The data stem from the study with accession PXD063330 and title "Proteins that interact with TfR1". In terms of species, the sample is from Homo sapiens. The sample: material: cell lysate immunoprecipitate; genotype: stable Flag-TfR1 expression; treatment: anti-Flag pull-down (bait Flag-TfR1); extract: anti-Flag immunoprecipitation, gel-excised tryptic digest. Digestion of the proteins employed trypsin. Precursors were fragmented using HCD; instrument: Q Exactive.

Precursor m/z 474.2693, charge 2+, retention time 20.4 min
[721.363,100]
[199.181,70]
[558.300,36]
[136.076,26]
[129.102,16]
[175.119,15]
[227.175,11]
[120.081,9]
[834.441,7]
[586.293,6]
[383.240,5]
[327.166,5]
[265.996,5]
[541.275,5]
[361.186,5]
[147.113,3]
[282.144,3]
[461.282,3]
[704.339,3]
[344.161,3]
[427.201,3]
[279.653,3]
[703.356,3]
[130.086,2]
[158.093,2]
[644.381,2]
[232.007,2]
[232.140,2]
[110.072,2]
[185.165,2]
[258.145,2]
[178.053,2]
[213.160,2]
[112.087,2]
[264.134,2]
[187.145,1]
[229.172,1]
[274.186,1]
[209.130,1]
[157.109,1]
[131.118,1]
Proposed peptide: LIYD(-h2o)TKGR [0.90]
Modifications: dehydration on D4
Theoretical neutral mass: 946.5236 Da
Mass error: +0.5 ppm
Intensity explained: 79%
Cleavages seen: 6 of 7
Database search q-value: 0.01
From protein: Small ribosomal subunit protein eS4, X isoform (RPS4X, P62701)
Position in protein: 101-108
Organism: Homo sapiens
Residues the ladder does not order: T5-K6
Peak annotations: 112.087: imm R-NH3 | 136.076: imm Y | 157.109: y1-H2O | 158.093: y1-NH3 | 175.119: y1 | 199.181: a2 | 227.175: b2 | 232.140: y2 | 279.653: y5^2+ | 327.166: internal D(-h2o)TK | 361.186: y6^2+ | 461.282: y4 | 541.275: y5-NH3 | 558.300: y5 | 703.356: y6-H2O | 704.339: y6-NH3 | 721.363: y6 | 834.441: y7